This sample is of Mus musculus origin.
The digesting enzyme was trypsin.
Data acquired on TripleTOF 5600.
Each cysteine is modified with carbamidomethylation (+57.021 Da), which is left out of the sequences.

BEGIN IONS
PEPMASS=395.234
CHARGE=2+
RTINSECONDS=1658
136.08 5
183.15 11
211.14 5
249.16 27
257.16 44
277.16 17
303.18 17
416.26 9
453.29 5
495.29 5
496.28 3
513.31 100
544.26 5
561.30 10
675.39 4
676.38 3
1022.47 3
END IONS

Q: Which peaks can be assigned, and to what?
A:
- 303.18: y3 +AGR
- 416.26: y4 +I
- 513.31: y5 +P
- 257.16: y5²⁺
- 676.38: y6 +Y
- 277.16: b2 +LY
- 496.28: y5-NH3
- 249.16: a2

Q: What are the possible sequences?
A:
#1 LYPIAGR (99%)

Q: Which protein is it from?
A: Cytochrome P450 3A13 (Cyp3a13, Q64464), residues 366 to 372.